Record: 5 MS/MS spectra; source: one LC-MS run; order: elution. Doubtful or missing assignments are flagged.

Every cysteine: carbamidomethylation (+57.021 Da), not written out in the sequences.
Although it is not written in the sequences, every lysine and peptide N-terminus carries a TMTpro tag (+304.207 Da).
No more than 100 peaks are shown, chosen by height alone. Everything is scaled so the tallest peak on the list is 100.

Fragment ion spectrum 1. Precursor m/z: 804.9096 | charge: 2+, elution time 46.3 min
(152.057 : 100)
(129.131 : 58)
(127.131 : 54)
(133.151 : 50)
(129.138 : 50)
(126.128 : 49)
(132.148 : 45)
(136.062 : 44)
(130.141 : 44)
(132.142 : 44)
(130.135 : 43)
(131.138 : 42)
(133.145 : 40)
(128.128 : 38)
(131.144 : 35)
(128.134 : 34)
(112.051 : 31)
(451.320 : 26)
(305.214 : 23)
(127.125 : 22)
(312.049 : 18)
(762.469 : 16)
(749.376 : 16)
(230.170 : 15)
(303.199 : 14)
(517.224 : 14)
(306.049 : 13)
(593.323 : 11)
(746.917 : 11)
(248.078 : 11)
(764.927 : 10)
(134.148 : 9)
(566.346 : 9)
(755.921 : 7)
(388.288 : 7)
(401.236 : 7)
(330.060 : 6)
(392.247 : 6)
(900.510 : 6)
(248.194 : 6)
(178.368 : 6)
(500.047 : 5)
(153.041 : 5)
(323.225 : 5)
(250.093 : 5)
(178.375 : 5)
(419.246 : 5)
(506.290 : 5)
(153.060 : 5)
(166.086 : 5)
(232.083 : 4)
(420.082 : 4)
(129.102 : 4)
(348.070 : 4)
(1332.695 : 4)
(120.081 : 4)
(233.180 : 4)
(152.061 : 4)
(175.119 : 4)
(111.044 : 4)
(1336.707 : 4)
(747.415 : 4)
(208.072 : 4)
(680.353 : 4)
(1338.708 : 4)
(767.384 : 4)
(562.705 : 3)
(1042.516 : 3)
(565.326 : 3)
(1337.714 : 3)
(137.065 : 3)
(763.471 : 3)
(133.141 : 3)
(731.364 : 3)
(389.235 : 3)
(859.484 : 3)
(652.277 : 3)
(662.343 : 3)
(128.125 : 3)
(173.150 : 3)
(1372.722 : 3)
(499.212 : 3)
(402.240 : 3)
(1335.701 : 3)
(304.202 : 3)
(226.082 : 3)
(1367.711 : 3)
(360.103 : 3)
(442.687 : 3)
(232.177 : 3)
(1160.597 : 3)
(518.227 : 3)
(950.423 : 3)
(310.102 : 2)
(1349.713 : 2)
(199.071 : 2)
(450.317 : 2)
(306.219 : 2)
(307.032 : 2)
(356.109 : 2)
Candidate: SNSSS[+79.9663]PVDK - 0.98
Fragment annotation: 126.13: reporter | 127.13: reporter | 127.13: reporter | 128.13: reporter | 128.13: reporter | 128.13: reporter | 129.13: reporter | 129.14: reporter | 130.14: reporter | 130.14: reporter | 131.14: reporter | 131.14: reporter | 132.14: reporter | 132.15: reporter | 133.14: reporter | 133.15: reporter | 133.15: reporter | 134.15: reporter | 305.21: tag ion | 306.22: tag ion 13C | 392.25: b(1)+ | 451.32: y(1)+ | 506.29: b(2)+ | 565.33: a(3)+ | 566.35: y(2)+ | 593.32: b(3)+ | 662.34: b(4)-H2O+ | 680.35: b(4)+ | 749.38: b(5)-H3PO4+ | 755.92: parent-H3PO4++ | 762.47: y(4)+ | 763.47: y(4)+ 13C

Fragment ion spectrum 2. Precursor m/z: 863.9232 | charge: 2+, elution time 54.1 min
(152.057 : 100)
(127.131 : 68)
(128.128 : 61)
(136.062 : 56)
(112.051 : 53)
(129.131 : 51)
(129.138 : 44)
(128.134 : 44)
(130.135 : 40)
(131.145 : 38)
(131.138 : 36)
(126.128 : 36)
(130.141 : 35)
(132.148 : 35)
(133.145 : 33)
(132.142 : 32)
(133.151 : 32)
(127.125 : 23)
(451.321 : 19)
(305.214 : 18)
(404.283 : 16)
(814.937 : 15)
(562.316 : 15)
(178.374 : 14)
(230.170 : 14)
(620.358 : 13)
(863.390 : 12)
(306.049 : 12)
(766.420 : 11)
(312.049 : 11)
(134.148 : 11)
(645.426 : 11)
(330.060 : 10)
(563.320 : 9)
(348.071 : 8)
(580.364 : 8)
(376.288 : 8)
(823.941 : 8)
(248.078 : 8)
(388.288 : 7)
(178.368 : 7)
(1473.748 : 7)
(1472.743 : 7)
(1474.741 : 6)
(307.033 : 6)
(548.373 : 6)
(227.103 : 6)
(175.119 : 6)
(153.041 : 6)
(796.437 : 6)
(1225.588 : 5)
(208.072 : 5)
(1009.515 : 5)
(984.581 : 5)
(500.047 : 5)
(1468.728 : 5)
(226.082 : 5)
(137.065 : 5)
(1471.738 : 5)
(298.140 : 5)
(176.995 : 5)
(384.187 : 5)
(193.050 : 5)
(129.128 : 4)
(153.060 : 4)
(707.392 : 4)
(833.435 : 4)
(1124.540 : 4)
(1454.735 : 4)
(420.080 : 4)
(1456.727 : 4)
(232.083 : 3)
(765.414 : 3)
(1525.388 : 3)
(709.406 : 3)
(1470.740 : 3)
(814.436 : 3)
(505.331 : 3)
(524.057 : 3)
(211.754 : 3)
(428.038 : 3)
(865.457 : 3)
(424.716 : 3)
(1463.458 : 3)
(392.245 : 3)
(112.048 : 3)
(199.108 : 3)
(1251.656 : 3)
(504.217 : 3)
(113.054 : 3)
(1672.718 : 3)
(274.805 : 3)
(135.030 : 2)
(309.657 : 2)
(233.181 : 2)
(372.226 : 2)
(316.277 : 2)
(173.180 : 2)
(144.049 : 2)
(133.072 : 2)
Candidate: VTDSGS[+79.9663]SEEK - 0.95
Fragment annotation: 126.13: reporter | 127.13: reporter | 127.13: reporter | 128.13: reporter | 128.13: reporter | 129.13: reporter | 129.13: reporter | 129.14: reporter | 130.14: reporter | 130.14: reporter | 131.14: reporter | 131.15: reporter | 132.14: reporter | 132.15: reporter | 133.15: reporter | 133.15: reporter | 134.15: reporter | 305.21: tag ion | 376.29: a(1)+ | 404.28: b(1)+ | 451.32: y(1)+ | 505.33: b(2)+ | 580.36: y(2)+ | 620.36: b(3)+ | 707.39: b(4)+ | 709.41: y(3)+ | 796.44: y(4)+ | 814.94: parent-H3PO4++ | 833.44: b(6)-H3PO4+ | 1009.52: y(7)-H3PO4+ | 1124.54: y(8)-H3PO4+ | 1225.59: y(9)-H3PO4+

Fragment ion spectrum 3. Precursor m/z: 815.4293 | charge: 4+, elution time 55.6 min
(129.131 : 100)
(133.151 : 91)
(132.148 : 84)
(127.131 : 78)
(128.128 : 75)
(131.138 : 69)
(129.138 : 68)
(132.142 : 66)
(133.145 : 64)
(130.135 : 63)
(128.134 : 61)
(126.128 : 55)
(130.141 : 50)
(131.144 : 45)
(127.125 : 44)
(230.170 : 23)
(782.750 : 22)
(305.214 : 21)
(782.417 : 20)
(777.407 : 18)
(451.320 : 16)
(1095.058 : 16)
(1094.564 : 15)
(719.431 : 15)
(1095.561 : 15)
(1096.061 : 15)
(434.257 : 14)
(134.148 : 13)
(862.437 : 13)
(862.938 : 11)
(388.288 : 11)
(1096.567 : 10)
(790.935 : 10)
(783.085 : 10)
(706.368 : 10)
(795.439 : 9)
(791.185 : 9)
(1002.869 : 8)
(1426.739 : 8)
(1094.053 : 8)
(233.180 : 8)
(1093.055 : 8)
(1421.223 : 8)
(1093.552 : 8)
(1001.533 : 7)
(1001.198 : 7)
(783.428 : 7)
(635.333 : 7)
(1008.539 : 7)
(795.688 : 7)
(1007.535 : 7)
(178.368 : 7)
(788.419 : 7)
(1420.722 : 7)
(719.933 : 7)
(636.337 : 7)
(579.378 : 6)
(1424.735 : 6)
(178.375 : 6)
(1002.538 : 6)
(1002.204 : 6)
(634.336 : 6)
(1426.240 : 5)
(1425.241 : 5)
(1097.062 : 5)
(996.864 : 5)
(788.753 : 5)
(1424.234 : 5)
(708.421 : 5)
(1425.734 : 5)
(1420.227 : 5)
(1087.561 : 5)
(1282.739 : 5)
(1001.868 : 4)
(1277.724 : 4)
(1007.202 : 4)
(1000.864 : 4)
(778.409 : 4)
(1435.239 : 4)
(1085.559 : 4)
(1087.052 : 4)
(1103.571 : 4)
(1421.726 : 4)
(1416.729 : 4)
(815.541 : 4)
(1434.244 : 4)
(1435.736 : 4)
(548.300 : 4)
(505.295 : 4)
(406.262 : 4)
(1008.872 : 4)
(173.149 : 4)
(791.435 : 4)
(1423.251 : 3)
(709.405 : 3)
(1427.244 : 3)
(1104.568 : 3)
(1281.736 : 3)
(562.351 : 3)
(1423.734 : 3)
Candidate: ENSAAPSPGRPQSAS[+79.9663]PAKEEQK - 0.98
Fragment annotation: 126.13: reporter | 127.13: reporter | 127.13: reporter | 128.13: reporter | 128.13: reporter | 129.13: reporter | 129.14: reporter | 130.14: reporter | 130.14: reporter | 131.14: reporter | 131.14: reporter | 132.14: reporter | 132.15: reporter | 133.15: reporter | 133.15: reporter | 134.15: reporter | 305.21: tag ion | 406.26: a(1)+ | 434.26: b(1)+ | 451.32: y(1)+ | 548.30: b(2)+ | 562.35: y(2)-NH3+ | 579.38: y(2)+ | 635.33: b(3)+ | 706.37: b(4)+ | 708.42: y(3)+ | 719.43: y(7)++ | 719.93: y(7)++ 13C | 777.41: b(5)+ | 778.41: b(5)+ 13C | 790.94: parent-H3PO4++++ | 791.19: parent-H3PO4++++ 13C | 791.44: parent-H3PO4++++ 13C2 | 862.44: b(15)-H3PO4++ | 862.94: b(15)-H3PO4++ 13C

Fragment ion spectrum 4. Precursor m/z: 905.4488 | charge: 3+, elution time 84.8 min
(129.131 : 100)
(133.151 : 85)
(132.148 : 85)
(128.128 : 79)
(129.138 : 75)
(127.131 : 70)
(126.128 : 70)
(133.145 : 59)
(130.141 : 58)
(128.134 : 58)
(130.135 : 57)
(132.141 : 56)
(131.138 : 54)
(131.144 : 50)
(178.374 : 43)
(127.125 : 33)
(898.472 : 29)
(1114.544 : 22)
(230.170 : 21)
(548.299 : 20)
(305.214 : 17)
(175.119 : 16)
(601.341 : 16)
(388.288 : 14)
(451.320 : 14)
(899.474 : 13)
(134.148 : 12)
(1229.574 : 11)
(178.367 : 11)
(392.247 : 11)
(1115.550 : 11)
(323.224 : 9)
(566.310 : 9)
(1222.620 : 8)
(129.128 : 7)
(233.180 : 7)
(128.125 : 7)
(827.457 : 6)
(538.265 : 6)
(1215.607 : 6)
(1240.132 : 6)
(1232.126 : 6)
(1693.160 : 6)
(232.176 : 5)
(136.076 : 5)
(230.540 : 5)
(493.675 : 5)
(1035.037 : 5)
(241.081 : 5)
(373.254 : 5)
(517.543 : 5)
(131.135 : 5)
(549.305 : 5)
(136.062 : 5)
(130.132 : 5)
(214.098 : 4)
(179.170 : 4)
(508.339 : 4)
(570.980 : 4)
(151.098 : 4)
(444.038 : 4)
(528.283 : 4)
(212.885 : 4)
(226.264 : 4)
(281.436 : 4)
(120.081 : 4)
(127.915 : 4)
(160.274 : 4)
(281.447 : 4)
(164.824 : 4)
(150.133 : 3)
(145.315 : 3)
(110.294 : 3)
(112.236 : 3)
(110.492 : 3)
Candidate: SSS[+79.9663]PYFKDSEPAEAGGIQR - 0.50; else SSSPY[+79.9663]FKDSEPAEAGGIQR - 0.35; else SS[+79.9663]SPYFKDSEPAEAGGIQR - 0.05
Fragment annotation for the first candidate: 120.08: imm. F | 126.13: reporter | 127.13: reporter | 127.13: reporter | 128.13: reporter | 128.13: reporter | 128.13: reporter | 129.13: reporter | 129.13: reporter | 129.14: reporter | 130.13: reporter | 130.14: reporter | 130.14: reporter | 131.14: reporter | 131.14: reporter | 131.14: reporter | 132.14: reporter | 132.15: reporter | 133.15: reporter | 133.15: reporter | 134.15: reporter | 136.08: imm. Y | 175.12: y(1)+ | 305.21: tag ion | 392.25: b(1)+ | 548.30: b(3)-H3PO4+ | 549.31: b(3)-H3PO4+ 13C | 601.34: y(6)+ | 898.47: y(9)+ | 899.47: y(9)+ 13C | 1035.04: y(16)++ | 1114.54: y(11)+ | 1115.55: y(11)+ 13C | 1229.57: y(12)+

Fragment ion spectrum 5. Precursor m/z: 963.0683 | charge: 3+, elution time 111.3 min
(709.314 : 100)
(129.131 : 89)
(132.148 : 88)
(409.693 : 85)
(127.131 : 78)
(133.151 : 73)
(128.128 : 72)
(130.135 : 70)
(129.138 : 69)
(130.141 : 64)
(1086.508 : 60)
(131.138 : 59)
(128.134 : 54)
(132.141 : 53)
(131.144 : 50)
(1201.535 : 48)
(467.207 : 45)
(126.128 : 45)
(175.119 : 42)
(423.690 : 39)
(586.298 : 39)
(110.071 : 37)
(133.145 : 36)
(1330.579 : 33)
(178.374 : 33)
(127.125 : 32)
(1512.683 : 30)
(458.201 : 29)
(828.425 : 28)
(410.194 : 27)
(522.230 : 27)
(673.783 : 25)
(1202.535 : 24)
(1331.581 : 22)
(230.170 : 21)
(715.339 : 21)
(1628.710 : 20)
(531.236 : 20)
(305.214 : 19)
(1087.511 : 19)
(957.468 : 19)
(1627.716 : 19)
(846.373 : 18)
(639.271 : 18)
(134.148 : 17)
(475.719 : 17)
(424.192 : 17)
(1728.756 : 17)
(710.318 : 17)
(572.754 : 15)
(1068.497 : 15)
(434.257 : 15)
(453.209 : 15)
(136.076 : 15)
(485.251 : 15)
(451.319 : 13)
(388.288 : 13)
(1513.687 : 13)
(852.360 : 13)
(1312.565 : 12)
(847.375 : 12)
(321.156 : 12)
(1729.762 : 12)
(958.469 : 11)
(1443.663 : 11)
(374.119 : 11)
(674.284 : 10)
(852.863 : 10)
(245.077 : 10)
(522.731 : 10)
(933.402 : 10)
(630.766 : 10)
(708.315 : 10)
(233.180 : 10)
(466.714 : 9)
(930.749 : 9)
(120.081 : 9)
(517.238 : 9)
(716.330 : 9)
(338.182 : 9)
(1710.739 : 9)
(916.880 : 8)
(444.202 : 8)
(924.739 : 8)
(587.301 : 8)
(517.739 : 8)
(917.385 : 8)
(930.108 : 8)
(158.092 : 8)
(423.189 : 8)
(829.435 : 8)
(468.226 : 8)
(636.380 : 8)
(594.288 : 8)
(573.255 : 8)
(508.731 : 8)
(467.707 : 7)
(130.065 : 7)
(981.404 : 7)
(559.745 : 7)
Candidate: ECDHSQTDS[+79.9663]LEDEEIETFYR - 0.90; else ECDHSQT[+79.9663]DSLEDEEIETFYR - 0.10
Fragment annotation for the first candidate: 110.07: imm. H | 120.08: imm. F | 126.13: reporter | 127.13: reporter | 127.13: reporter | 128.13: reporter | 128.13: reporter | 129.13: reporter | 129.14: reporter | 130.14: reporter | 130.14: reporter | 131.14: reporter | 131.14: reporter | 132.14: reporter | 132.15: reporter | 133.15: reporter | 133.15: reporter | 134.15: reporter | 136.08: imm. Y | 158.09: y(1)-NH3+ | 175.12: y(1)+ | 245.08: ED internal | 305.21: tag ion | 321.16: y(2)-NH3+ | 338.18: y(2)+ | 374.12: EDE internal | 423.69: b(4)++ | 424.19: b(4)++ 13C | 434.26: b(1)+ | 458.20: b(5)-H2O++ | 467.21: b(5)++ | 467.71: b(5)++ 13C | 468.23: y(3)-NH3+ | 485.25: y(3)+ | 522.23: b(6)-H2O++ | 522.73: b(6)-H2O++ 13C | 531.24: b(6)++ | 572.75: b(7)-H2O++ | 573.26: b(7)-H2O++ 13C | 586.30: y(4)+ | 587.30: y(4)+ 13C | 594.29: b(2)+ | 630.77: b(8)-NH3++ | 639.27: b(8)++ | 673.78: b(9)-H3PO4++ | 674.28: b(9)-H3PO4++ 13C | 709.31: b(3)+ | 710.32: b(3)+ 13C | 715.34: y(5)+ | 828.43: y(6)+ | 829.44: y(6)+ 13C | 846.37: b(4)+ | 847.38: b(4)+ 13C | 852.36: b(12)-H3PO4++ | 852.86: b(12)-H3PO4++ 13C | 916.88: b(13)-H3PO4++ | 917.39: b(13)-H3PO4++ 13C | 933.40: b(5)+ | 957.47: y(7)+ | 958.47: y(7)+ 13C | 981.40: b(14)-H3PO4++ | 1068.50: y(8)-H2O+ | 1086.51: y(8)+ | 1087.51: y(8)+ 13C | 1201.54: y(9)+ | 1202.54: y(9)+ 13C | 1312.57: y(10)-H2O+ | 1330.58: y(10)+ | 1331.58: y(10)+ 13C | 1443.66: y(11)+ | 1512.68: y(12)-H3PO4+ | 1513.69: y(12)-H3PO4+ 13C | 1627.72: y(13)-H3PO4+ | 1628.71: y(13)-H3PO4+ 13C | 1728.76: y(14)-H3PO4+ | 1729.76: y(14)-H3PO4+ 13C

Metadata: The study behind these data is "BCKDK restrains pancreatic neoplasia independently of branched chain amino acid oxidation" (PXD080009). The sample derives from Mus musculus. Sample conditions: material: pancreas tissue; extract: phosphopeptide enrichment (Fe-NTA). Protein cleavage by trypsin. Setup: Orbitrap Fusion Lumos, HCD.